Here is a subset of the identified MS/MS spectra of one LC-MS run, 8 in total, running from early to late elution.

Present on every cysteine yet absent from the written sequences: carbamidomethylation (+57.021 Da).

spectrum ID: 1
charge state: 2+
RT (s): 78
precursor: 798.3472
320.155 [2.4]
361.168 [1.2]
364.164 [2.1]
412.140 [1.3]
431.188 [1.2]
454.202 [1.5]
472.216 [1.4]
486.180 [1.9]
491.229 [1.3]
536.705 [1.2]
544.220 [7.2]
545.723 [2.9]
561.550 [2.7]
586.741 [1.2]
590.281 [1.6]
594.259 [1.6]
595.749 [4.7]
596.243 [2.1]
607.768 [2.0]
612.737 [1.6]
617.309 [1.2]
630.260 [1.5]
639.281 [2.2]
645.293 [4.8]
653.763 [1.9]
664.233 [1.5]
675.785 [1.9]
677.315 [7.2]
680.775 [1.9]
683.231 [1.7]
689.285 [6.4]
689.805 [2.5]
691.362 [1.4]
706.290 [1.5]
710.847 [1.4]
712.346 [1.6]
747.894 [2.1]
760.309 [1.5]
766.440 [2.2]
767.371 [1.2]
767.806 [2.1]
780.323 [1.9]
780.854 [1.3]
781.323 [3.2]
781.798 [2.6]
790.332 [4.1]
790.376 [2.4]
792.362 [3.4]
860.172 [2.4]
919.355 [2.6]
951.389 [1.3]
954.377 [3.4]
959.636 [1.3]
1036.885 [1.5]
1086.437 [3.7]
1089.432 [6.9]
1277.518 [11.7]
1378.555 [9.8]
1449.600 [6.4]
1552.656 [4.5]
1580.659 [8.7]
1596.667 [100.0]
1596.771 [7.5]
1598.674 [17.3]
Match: FATSTHCNSDQTAR
Reliability: high
Close rivals: none
Modifications: only the fixed ones | Formula: C63H98N22O25S | Calculated monoisotopic mass: 1594.6794 Da | Precursor neutral mass: 1594.680 Da
Fragment assignments: 590.281 y(5); 677.315 y(6); 951.389 y(8); 689.285 y(12)(2+); 320.155 b(3); 645.293 b(6); 919.355 b(8); 586.741 y(10)-NH3(2+); 630.260 y(11)-NH3(2+); 680.775 y(12)-NH3(2+)

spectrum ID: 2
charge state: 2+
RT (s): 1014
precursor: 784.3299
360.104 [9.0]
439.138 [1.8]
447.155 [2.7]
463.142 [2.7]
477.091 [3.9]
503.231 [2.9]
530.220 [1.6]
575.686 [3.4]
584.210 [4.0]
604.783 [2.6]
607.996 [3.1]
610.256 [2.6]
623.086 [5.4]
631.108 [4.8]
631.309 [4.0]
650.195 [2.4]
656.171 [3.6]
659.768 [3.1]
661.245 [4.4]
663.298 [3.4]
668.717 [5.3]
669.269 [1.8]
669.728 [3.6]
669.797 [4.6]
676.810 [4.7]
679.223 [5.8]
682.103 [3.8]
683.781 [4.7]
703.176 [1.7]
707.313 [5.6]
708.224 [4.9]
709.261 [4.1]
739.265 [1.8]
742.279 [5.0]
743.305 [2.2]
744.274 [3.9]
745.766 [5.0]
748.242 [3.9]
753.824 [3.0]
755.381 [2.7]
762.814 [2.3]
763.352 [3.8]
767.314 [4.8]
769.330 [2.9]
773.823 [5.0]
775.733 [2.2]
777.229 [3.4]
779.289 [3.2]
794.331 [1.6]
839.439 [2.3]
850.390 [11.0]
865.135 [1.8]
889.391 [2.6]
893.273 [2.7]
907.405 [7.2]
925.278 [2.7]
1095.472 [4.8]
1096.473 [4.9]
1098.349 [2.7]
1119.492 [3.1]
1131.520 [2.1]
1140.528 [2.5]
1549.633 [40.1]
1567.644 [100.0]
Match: EDDLGMGSDEESKR
Reliability: high
Close rivals: none
Modifications: none | Formula: C60H98N18O29S | Calculated monoisotopic mass: 1566.6468 Da | Precursor neutral mass: 1566.645 Da
Fragment assignments: 763.352 y(6); 850.390 y(7); 907.405 y(8); 1095.472 y(10); 604.783 y(11)(2+); 360.104 b(3); 530.220 b(5); 661.245 b(6); 631.309 y(5)-NH3; 889.391 y(8)-H2O; 1567.644 prec; 1096.473 y(10) M+1

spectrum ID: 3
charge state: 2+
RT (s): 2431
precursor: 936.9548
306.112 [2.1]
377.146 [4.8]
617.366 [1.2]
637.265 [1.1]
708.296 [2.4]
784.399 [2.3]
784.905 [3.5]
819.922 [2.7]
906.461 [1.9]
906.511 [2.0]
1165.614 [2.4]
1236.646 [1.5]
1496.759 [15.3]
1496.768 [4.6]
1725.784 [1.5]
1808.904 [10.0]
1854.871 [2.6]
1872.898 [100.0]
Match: SM(ox)AAPYAEEYKEQLVK
Reliability: high
Close rivals: none
Modifications: oxidation on M2 | Formula: C83H129N19O28S | Calculated monoisotopic mass: 1871.8975 Da | Precursor neutral mass: 1871.895 Da
Fragment assignments: 1165.614 y(9); 1236.646 y(10); 1496.759 y(12); 784.399 y(13)(2+); 819.922 y(14)(2+); 306.112 b(3); 377.146 b(4); 637.265 b(6); 708.296 b(7); 1872.898 prec; 784.905 y(13)(2+) M+1

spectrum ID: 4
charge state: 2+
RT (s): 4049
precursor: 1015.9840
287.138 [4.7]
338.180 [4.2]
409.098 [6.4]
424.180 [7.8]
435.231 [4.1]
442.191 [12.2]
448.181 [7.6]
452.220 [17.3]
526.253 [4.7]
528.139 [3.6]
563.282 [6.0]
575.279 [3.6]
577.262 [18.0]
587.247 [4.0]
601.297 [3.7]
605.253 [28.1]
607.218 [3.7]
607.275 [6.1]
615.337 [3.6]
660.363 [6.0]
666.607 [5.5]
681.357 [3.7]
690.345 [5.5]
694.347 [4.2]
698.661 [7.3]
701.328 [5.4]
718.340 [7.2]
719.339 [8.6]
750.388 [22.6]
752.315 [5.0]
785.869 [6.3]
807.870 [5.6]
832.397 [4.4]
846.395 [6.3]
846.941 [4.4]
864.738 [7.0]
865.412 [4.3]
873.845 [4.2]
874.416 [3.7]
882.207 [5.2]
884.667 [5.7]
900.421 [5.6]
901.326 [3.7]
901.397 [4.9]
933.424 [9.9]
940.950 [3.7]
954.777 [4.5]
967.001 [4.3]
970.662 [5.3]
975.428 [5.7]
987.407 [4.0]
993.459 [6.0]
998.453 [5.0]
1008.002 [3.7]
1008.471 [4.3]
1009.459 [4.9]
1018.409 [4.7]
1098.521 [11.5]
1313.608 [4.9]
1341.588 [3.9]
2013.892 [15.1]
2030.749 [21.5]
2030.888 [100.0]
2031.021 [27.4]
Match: (pyro)-QTATGYLQSGYQGQLNYR
Reliability: very high
Close rivals: none
Modifications: cyclisation to pyroglutamate on the N-terminus | Formula: C89H131N25O30 | Calculated monoisotopic mass: 2029.9494 Da | Precursor neutral mass: 2029.953 Da
Fragment assignments: 338.180 y(2); 452.220 y(3); 750.388 y(6); 1098.521 y(9); 1313.608 y(11); 874.416 y(15)(2+); 442.191 b(5); 605.253 b(6); 718.340 b(7); 846.395 b(8); 933.424 b(9); 865.412 y(15)-H2O(2+); 424.180 b(5)-H2O; 587.247 b(6)-H2O; 577.262 a(6); 690.345 a(7)

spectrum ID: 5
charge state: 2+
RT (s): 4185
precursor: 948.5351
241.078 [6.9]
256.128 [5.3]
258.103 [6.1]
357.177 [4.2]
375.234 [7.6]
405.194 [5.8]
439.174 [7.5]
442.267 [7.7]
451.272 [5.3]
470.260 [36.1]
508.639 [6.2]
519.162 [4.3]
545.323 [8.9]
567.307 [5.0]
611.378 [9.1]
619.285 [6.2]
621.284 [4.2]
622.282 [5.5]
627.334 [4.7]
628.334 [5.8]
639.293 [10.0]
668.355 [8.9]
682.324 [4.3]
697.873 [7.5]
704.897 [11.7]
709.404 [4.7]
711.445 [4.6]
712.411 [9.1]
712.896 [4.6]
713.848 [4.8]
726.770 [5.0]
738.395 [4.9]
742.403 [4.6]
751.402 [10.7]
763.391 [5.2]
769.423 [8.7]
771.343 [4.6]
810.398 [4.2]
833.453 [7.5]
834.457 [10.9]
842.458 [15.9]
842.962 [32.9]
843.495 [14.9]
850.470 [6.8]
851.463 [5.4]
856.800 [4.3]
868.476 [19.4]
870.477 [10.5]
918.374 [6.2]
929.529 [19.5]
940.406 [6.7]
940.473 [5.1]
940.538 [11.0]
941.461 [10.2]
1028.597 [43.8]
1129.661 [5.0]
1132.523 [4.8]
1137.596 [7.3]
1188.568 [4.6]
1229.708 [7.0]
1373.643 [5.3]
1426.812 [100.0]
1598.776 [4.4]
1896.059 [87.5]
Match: LVQEPTTVVSPSIAVIDK
Reliability: high
Close rivals: none
Modifications: none | Formula: C85H146N20O28 | Calculated monoisotopic mass: 1895.0615 Da | Precursor neutral mass: 1895.056 Da
Fragment assignments: 545.323 y(5); 929.529 y(9); 1028.597 y(10); 1426.812 y(14); 842.458 y(16)(2+); 470.260 b(4); 567.307 b(5); 668.355 b(6); 868.476 b(8); 833.453 y(16)-H2O(2+); 751.402 b(7)-H2O; 850.470 b(8)-H2O; 442.267 a(4); 1896.059 prec; 357.177 internal VQE

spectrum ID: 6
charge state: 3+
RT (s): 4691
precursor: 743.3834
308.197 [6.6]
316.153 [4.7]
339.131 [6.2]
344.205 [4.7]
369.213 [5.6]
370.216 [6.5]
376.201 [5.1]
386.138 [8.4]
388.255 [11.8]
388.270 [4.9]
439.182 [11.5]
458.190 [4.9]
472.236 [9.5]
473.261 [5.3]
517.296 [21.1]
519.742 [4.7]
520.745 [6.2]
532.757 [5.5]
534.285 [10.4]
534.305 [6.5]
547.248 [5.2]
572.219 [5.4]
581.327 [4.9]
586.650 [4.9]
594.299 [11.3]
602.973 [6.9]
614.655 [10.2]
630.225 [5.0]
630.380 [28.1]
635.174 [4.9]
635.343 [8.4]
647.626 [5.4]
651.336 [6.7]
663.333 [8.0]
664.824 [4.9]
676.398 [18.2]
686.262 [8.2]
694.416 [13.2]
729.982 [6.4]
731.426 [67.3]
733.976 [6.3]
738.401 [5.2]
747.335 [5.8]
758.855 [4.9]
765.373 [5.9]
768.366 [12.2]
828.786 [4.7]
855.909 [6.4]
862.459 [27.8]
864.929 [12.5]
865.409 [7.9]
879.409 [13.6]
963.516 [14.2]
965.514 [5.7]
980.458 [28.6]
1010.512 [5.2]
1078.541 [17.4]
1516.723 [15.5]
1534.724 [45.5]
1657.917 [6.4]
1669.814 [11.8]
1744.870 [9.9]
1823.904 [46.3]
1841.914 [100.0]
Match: ATITPPLPEETDTMTLEQLK
Reliability: very high
Close rivals: none
Modifications: none | Formula: C97H162N22O35S | Calculated monoisotopic mass: 2227.1294 Da | Precursor neutral mass: 2227.128 Da
Fragment assignments: 388.255 y(3); 517.296 y(4); 630.380 y(5); 731.426 y(6); 862.459 y(7); 963.516 y(8); 1078.541 y(9); 1534.724 y(13); 1744.870 y(15); 1841.914 y(16); 581.327 b(6); 694.416 b(7); 1516.723 y(13)-H2O; 758.855 y(13)-H2O(2+); 1823.904 y(16)-H2O; 369.213 b(4)-H2O; 676.398 b(7)-H2O; 308.197 internal PPL; 472.236 internal TLEQ; 572.219 internal PEETD; 663.333 internal PPLPEE

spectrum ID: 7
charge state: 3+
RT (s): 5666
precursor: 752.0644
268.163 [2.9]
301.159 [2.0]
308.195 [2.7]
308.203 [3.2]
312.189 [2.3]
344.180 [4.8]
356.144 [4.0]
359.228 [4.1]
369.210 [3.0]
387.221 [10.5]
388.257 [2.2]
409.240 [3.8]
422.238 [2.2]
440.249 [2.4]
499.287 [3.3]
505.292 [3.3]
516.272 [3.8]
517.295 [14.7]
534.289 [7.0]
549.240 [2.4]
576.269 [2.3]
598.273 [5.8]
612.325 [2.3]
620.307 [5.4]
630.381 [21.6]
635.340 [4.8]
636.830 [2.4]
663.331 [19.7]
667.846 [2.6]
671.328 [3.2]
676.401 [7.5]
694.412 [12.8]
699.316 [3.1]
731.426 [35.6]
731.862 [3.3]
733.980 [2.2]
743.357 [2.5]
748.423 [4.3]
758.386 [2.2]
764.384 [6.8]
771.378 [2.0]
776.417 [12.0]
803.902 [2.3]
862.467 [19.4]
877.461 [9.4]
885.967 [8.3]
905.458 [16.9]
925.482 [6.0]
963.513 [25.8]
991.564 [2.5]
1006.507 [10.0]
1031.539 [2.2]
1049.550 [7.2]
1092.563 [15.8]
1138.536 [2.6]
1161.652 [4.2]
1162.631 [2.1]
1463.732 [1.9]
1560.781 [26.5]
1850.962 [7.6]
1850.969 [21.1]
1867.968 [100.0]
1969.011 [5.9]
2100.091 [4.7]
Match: ATITPPLPEEIETMTLEQLK
Reliability: very high
Close rivals: none
Modifications: none | Formula: C100H168N22O34S | Calculated monoisotopic mass: 2253.1814 Da | Precursor neutral mass: 2253.171 Da
Fragment assignments: 388.257 y(3); 517.295 y(4); 630.381 y(5); 731.426 y(6); 862.467 y(7); 963.513 y(8); 1092.563 y(9); 667.846 y(11)(2+); 1463.732 y(12); 1560.781 y(13); 885.967 y(15)(2+); 1867.968 y(16); 1969.011 y(17); 387.221 b(4); 694.412 b(7); 1049.550 b(10); 1162.631 b(11); 499.287 y(4)-H2O; 877.461 y(15)-NH3(2+); 1850.962 y(16)-NH3; 925.482 y(16)-H2O(2+); 268.163 b(3)-H2O; 369.210 b(4)-H2O; 676.401 b(7)-H2O; 1031.539 b(10)-H2O; 359.228 a(4); 308.195 internal PPL; 312.189 internal ITP; 344.180 internal IET; 356.144 internal PEE; 409.240 internal ITPP; 534.289 internal PPLPE; 598.273 internal PEEIE; 663.331 internal PPLPEE; 699.316 internal PEEIET

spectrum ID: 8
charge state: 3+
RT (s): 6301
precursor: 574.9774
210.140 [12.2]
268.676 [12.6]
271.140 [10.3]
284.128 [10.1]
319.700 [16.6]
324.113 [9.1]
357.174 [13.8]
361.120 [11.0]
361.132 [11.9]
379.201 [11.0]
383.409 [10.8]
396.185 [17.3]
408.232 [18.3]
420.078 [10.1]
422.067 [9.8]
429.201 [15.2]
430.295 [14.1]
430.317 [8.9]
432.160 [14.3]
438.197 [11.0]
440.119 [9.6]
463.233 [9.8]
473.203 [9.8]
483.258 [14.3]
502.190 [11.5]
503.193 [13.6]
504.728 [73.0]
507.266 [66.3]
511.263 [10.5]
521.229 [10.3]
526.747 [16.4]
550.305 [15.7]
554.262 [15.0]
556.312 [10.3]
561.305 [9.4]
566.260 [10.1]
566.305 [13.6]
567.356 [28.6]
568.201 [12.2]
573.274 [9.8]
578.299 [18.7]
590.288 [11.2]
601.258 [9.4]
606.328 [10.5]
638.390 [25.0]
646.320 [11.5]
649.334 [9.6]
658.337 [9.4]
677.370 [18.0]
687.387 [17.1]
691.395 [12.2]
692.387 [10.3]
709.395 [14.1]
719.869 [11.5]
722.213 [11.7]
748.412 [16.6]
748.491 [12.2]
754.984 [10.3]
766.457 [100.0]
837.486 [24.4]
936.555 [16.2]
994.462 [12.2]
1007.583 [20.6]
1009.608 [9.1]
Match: ITAPDM(ox)AAVAGAAHVAIK
Reliability: high
Close rivals: none
Modifications: oxidation on M6 | Formula: C75H127N21O23S | Calculated monoisotopic mass: 1721.9134 Da | Precursor neutral mass: 1721.910 Da
Fragment assignments: 430.295 y(4); 567.356 y(5); 638.390 y(6); 319.700 y(6)(2+); 766.457 y(8); 837.486 y(9); 936.555 y(10); 1007.583 y(11); 502.190 internal PDM(ox)AA; 601.258 internal PDM(ox)AAV

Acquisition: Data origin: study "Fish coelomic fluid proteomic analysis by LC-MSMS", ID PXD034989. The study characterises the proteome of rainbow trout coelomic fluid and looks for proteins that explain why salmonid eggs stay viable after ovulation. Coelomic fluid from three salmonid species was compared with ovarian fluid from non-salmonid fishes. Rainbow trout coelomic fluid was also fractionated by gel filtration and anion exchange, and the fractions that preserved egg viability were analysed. Peptides were generated by digestion with trypsin. What were the spectra measured on? timsTOF Pro.